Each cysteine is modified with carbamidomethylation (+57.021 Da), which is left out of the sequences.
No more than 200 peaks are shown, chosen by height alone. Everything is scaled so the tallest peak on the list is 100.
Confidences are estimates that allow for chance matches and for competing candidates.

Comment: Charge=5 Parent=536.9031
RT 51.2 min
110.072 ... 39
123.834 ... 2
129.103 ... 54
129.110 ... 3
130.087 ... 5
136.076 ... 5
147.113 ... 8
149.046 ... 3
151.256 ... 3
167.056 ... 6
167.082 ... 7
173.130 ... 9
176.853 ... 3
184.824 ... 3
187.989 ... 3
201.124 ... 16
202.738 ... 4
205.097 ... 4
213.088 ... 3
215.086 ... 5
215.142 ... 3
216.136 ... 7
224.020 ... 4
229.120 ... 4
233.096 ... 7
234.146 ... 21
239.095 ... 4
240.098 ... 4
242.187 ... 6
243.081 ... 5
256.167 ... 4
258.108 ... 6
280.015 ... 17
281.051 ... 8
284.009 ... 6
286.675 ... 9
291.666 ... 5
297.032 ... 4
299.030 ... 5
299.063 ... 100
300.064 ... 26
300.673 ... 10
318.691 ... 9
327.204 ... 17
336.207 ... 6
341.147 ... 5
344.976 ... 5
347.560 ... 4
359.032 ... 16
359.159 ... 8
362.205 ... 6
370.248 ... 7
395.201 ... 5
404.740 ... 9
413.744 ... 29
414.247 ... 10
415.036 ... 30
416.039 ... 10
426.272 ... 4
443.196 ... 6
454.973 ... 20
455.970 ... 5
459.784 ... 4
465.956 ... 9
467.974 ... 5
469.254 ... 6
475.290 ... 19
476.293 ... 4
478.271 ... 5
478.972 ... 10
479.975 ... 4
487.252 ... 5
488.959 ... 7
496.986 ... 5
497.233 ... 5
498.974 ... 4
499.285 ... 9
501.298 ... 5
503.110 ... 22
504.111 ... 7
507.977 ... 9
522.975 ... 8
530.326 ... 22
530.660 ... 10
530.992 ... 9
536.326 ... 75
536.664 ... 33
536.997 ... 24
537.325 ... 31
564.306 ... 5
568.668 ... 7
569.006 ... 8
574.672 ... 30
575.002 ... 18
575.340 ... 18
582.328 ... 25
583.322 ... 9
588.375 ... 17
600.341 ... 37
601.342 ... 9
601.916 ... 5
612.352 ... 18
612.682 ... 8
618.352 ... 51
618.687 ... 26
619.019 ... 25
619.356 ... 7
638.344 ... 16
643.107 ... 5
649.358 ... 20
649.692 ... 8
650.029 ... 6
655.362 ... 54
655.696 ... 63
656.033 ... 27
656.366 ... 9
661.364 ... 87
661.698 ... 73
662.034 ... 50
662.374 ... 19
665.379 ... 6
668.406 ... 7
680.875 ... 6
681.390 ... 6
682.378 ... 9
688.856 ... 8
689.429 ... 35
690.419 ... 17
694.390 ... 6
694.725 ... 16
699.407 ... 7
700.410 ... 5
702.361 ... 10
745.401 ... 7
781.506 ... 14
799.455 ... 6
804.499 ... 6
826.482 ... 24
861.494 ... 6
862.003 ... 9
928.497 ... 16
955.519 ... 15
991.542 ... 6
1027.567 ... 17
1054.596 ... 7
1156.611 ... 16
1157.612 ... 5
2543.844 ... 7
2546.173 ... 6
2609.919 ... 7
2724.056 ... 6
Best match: LKQETVEMDIRIGIVEHTLLQSK, 99%
Elemental formula: C117H202N32O37S
Mass error: +6.0 ppm
Intensity explained: 45%
Protein match: Intraflagellar transport protein 57 homolog (IFT57, Q9NWB7)
Neutral mass: 2679.479 Da
Ions assigned:
110.072 imm. H
129.103 y1-18
130.087 y1-17
147.113 y1
173.130 internal-TV-28
201.124 internal-TV
215.142 internal-TL
216.136 y2-18
229.120 internal-VE
234.146 y2
240.098 internal-QE-18
242.187 b2
258.108 internal-QE
291.666 b5-18(2+)
300.673 b5(2+)
336.207 y6-18(2+)
341.147 internal-QET-18
359.159 internal-QET
362.205 y3
370.248 b3
404.740 y7-18(2+)
413.744 y7(2+)
414.247 y7(2+) M+1
475.290 y4
476.293 y4 M+1
478.271 y8(2+)
487.252 internal-KQET
499.285 b4
574.672 y15(3+)
575.002 y15(3+) M+1
575.340 y15(3+) M+2
582.328 b5-18
588.375 y5
600.341 b5
601.342 b5 M+1
618.352 y16(3+)
618.687 y16(3+) M+1
619.019 y16(3+) M+2
619.356 y16(3+) M+3
661.364 y17(3+)
661.698 y17(3+) M+1
662.034 y17(3+) M+2
662.374 y17(3+) M+3
681.390 b6-18
682.378 b6-17
689.429 y6
694.390 y18(3+)
699.407 b6
700.410 b6 M+1
826.482 y7
861.494 y15(2+)
862.003 y15(2+) M+1
955.519 y8
991.542 y17(2+)
1054.596 y9

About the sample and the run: The sample was obtained from Homo sapiens. Digestion protease: trypsin. For these spectra the fragmentation method was HCD.